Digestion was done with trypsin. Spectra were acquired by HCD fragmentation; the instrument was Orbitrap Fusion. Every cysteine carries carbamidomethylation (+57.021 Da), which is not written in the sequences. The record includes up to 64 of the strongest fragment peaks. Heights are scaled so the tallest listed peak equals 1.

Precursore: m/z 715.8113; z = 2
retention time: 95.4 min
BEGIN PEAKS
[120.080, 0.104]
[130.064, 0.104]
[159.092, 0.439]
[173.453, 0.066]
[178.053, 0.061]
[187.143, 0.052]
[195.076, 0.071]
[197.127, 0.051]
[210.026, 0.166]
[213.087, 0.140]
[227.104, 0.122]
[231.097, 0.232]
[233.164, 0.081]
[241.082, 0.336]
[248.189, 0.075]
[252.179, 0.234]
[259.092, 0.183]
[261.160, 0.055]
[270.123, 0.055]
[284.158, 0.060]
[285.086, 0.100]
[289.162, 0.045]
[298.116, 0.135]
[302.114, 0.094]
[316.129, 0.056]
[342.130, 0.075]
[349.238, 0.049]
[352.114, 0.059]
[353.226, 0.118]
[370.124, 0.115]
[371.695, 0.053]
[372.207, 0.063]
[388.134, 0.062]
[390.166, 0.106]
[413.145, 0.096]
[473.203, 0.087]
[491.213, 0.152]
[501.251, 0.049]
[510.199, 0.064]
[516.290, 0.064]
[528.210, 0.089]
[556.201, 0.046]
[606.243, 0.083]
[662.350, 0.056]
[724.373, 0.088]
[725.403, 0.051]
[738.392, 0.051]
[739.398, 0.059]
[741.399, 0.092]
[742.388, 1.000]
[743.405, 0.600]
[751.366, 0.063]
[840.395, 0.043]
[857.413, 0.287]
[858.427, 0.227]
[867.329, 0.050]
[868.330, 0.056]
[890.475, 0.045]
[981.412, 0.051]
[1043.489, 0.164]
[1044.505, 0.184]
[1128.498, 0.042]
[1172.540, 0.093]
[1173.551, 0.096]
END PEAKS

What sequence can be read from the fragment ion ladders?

In neutral form, the 2+ precursor at m/z 715.8113 has a mass of 1429.608 Da.

Take water plus a proton (19.018) as the start and read the y series from the C-terminus:
y? 252.179: +233.161 = a gap that this step does not resolve
y? 353.226: +101.047 = T
y? 516.290: +163.064 = Y
y? 742.388: +226.098 = a gap that could be E + P
y? 857.413: +115.025 = D
y? 1043.489: +186.076 = W
y? 1172.540: +129.051 = E
Between the last y ion and the whole peptide (MH+): 258.08 = tentatively E + E

b ladder, starting at 1.007 for a proton, read from the N-terminus:
b2 259.092: +258.085 = tentatively E + E
b3 388.134: +129.042 = E

Sequence with mass gaps: [258.085]EWD[226.098]YT[233.161].

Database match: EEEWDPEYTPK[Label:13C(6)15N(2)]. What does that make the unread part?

258.085 = EE (calculated 258.085)
226.098 = PE (calculated 226.095)
233.161 = PK[Label:13C(6)15N(2)] (calculated 233.162)
Its calculated mass is 1429.613 Da, and the precursor gives 1429.608.

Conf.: 99%
Interpreted peaks: 159.092 [imm(W)], 213.087 [DP internal], 227.104 [PE internal], 231.097 [a2], 241.082 [b2-H2O], 252.179 [y2], 259.092 [b2], 298.116 [EW-H2O internal], 302.114 [WD internal], 316.129 [EW internal], 342.130 [DPE internal], 353.226 [y3], 370.124 [b3-H2O], 371.695 [y6^2+], 388.134 [b3], 390.166 [PEY internal], 491.213 [PEYT internal], 516.290 [y4], 528.210 [EWDP internal], 556.201 [b4-H2O], 724.373 [y6-H2O], 742.388 [y6], 857.413 [y7], 1043.489 [y8], 1172.540 [y9], 1173.551 [y9 isotope]